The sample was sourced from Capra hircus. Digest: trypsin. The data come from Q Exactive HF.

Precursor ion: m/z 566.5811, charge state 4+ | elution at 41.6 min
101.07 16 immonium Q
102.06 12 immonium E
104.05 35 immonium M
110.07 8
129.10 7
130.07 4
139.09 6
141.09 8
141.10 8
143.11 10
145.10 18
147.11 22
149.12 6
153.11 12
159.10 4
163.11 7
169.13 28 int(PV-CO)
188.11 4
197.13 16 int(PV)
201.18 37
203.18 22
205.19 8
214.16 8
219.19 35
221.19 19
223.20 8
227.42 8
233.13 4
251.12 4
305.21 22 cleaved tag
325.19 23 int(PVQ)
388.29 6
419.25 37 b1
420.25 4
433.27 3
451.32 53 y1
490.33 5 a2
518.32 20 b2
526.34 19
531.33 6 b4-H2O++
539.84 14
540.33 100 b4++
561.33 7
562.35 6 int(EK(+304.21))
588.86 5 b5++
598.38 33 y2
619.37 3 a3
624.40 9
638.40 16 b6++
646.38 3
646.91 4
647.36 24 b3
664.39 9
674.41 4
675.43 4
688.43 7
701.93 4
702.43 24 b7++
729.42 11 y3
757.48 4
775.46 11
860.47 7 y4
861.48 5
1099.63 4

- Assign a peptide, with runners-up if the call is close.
  (+304.21)-NVEK(+304.21)PVQMMFK(+304.21)
Est. probability: 0.99